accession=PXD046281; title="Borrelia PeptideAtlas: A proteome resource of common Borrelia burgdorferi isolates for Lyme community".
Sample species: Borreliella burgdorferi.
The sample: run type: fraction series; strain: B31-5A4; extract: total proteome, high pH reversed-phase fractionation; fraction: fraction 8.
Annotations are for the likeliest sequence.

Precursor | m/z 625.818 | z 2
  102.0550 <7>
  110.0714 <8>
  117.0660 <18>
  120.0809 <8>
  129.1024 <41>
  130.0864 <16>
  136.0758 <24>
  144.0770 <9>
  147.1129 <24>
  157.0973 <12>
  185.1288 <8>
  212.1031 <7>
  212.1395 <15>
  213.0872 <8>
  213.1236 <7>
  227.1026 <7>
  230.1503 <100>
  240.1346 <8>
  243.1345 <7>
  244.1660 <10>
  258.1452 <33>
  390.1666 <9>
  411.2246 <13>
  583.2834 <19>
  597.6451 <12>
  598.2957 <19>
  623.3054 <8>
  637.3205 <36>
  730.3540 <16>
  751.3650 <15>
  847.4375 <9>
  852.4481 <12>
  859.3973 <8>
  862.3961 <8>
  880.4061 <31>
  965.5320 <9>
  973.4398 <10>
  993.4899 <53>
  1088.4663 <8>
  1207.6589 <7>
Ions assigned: nothing assigned
Candidate sequences: unidentified
Measured neutral mass: 1249.621 Da